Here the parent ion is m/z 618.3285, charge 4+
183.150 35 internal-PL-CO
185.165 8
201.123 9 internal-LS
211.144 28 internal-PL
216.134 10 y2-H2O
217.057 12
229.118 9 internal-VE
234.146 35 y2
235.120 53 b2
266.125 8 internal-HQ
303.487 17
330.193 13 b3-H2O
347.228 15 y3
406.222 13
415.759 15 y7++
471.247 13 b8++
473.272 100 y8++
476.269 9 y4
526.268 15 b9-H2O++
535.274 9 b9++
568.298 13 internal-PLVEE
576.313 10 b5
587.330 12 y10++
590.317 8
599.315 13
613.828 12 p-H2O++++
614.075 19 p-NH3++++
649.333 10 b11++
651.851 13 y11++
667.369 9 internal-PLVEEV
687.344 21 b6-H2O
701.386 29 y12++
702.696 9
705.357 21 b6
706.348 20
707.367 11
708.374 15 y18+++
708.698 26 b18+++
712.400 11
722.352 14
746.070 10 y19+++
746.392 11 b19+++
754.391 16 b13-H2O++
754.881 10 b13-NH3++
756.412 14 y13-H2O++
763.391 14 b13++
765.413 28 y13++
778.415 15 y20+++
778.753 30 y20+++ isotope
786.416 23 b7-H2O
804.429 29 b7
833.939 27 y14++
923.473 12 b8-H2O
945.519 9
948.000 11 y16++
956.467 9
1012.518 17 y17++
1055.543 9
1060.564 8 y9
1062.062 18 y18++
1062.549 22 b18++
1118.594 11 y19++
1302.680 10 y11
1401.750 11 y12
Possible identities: {"HPLVEEVHQVEIDDRVVELSK": "very high"}
Chemical formula: C108H176N30O36
Precursor error: -0.6 ppm
Matched intensity: 85%
Backbone bonds with an ion: 17 of 20
From protein: RE01362p (SpdS, Q86P04)
Species: Drosophila melanogaster
Precursor neutral mass: 2469.285 Da
Order not fixed by the main ion series: R15-V17, S20-K21

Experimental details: The sample was taken from Drosophila melanogaster. Cells were separated with a subcellular protein fractionation kit with an adapted MNase step, then digested by iST with SP3. Peptides were run on nanoLC C18 with a 50-min gradient and DDA on a Q Exactive HF or Orbitrap Exploris 480. The sample: material: cultured cells; medium: Schneider's Drosophila medium; time: 48 h. Peptides were generated by digestion with trypsin. Mass spectrometer Q Exactive HF, fragmentation HCD.